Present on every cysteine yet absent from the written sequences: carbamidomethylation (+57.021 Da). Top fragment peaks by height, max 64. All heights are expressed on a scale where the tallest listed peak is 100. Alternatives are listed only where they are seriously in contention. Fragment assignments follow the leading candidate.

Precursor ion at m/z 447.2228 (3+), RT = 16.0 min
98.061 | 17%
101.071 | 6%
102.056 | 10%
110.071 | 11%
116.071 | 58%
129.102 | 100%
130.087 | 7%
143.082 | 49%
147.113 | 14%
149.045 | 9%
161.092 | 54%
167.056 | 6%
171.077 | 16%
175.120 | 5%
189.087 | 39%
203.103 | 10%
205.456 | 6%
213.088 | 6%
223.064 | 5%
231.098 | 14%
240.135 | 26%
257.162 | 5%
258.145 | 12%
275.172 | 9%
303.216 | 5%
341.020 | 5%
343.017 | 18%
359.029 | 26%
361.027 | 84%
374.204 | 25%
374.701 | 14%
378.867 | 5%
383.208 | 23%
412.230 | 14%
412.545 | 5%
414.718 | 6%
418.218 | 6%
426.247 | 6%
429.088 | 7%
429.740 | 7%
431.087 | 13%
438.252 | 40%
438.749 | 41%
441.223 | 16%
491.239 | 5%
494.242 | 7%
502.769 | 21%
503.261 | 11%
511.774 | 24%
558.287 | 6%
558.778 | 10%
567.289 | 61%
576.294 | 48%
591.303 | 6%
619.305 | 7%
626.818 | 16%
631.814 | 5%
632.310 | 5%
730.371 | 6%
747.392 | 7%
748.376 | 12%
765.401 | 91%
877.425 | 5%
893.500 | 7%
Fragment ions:
- 101.071: Q immonium
- 102.056: E immonium
- 110.071: H immonium
- 129.102: y1-H2O
- 130.087: y1-NH3
- 147.113: y1
- 161.092: a2
- 171.077: b2-H2O
- 189.087: b2
- 203.103: int TE-CO
- 213.088: int TE-H2O
- 231.098: int TE
- 257.162: y2-H2O
- 258.145: y2-NH3
- 275.172: y2
- 383.208: y6^2
- 412.230: y3
- 418.218: y10^3
- 441.223: precursor-H2O^3
- 491.239: int PQQH
- 502.769: y8-H2O^2
- 503.261: y8-NH3^2
- 511.774: y8^2
- 567.289: y9-H2O^2
- 576.294: y9^2
- 626.818: y10^2
- 748.376: y6-NH3
- 765.401: y6
- 893.500: y7
Candidates:
  STEEKPQQHQK | 0.99
Modifications: none; Formula: C55H90N18O21; Calculated mass: 1338.6528 Da; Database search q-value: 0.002; Source protein: m-AAA protease-interacting protein 1, mitochondrial (MAIP1, Q8WWC4); Neutral mass: 1338.647 Da

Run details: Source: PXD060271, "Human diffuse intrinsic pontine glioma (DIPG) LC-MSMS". Sample: Homo sapiens. The enzyme used for digestion was trypsin. Spectra were recorded on Q Exactive HF using HCD fragmentation.